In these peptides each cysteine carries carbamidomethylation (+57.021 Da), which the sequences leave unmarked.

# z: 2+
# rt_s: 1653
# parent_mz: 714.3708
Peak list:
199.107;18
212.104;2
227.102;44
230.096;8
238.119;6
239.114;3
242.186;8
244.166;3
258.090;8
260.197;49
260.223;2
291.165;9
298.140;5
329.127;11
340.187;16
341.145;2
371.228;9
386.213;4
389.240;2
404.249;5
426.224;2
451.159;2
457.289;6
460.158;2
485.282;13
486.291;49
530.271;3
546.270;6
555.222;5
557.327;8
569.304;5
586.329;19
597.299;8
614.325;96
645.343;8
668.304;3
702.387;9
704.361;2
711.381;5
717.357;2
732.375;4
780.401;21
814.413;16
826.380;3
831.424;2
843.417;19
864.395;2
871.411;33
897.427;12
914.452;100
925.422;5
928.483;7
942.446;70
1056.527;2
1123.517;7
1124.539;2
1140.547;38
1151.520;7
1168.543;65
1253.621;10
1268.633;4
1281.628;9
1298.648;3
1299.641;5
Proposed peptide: RAGTVEPCAPELK
Posterior probability: 99%
Competing matches: -
PTMs: only the fixed ones
Molecular formula: C60H102N18O20S
Calculated mass: 1426.7238 Da
Intensity explained: 84%
Backbone bonds with an ion: 9 of 12
Protein match: Uncharacterized protein (LMXM_31_3010, E9B384)
Protein's organism: Leishmania mexicana
Peak annotations: 260.197 -> y2 | 389.240 -> y3 | 486.291 -> y4 | 557.327 -> y5 | 717.357 -> y6 | 814.413 -> y7 | 386.213 -> b4 | 485.282 -> b5 | 614.325 -> b6 | 711.381 -> b7 | 871.411 -> b8 | 942.446 -> b9 | 1168.543 -> b11 | 1281.628 -> b12 | 242.186 -> y2-18 | 371.228 -> y3-18 | 1253.621 -> y12-18 | 597.299 -> b6-17 | 925.422 -> b9-17 | 1151.520 -> b11-17 | 457.289 -> a5 | 586.329 -> a6 | 843.417 -> a8 | 914.452 -> a9 | 1140.547 -> a11 | 199.107 -> int. EP-28 | 227.102 -> int. EP | 230.096 -> int. PC-28 | 258.090 -> int. PC | 298.140 -> int. APE | 329.127 -> int. PCA | 340.187 -> int. PEL | 555.222 -> int. PCAPE | 668.304 -> int. PCAPEL

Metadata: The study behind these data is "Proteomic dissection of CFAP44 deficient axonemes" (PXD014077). Taxonomy: Leishmania mexicana MHOM/GT/2001/U1103. Experimental condition: strain: MHOM/GT/2001/U1103 Cas9 T7; material: flagellar skeletons (axonemes) of promastigotes; genotype: parental (Cas9 T7); extract: detergent- and salt-insoluble flagellar skeleton fraction. enzyme=trypsin. Which instrument and fragmentation? Q Exactive and HCD.